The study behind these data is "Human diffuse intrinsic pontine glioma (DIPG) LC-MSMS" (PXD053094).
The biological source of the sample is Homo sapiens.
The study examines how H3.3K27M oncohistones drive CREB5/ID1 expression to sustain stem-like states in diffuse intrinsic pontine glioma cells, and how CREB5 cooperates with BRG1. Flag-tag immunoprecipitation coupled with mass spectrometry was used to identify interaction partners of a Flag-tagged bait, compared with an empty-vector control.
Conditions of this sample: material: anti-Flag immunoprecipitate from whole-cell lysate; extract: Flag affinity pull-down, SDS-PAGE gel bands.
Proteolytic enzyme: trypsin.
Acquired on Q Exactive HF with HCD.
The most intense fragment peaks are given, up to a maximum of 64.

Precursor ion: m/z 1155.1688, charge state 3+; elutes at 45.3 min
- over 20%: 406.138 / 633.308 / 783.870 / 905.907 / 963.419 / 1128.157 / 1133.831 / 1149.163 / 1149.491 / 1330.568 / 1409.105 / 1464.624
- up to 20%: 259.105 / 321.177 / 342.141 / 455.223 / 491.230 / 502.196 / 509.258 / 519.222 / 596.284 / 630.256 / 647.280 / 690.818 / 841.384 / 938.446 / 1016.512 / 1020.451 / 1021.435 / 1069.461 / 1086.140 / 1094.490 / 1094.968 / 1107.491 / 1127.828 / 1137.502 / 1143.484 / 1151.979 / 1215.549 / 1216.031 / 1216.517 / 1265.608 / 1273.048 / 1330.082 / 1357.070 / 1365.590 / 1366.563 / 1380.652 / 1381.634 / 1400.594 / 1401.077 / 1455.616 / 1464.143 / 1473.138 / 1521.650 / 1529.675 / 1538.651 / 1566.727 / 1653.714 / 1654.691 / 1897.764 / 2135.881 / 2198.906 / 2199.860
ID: SGNM[Oxidation]IQSANDKNFDDEDSVDGNRPSSASSTSSK, probability 0.99
Theoretical neutral mass: 3462.4713 Da
Bond coverage: 19 of 32
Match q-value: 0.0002
Species: Homo sapiens
Fragment matches:
321.177  y3
509.258  y5
596.284  y6
841.384  y9
938.446  y10
1265.608  y13
633.308  y13(2+)
1380.652  y14
690.818  y14(2+)
1566.727  y16
783.870  y16(2+)
905.907  y18(2+)
963.419  y19(2+)
1215.549  y23(2+)
1273.048  y24(2+)
1330.082  y25(2+)
1365.590  y26(2+)
1409.105  y27(2+)
1473.138  y28(2+)
1529.675  y29(2+)
259.105  b3
406.138  b4
519.222  b5
647.280  b6
1538.651  b14
1897.764  b17
2198.906  b20
1521.650  b29(2+)
1357.070  y26-17(2+)
1400.594  y27-17(2+)
1464.143  y28-18(2+)
1464.624  y28-17(2+)
342.141  b4-64
455.223  b5-64
502.196  b5-17
630.256  b6-17
491.230  a5
1133.831  precursor-64(3+)
1149.163  precursor-18(3+)
1149.491  precursor-17(3+)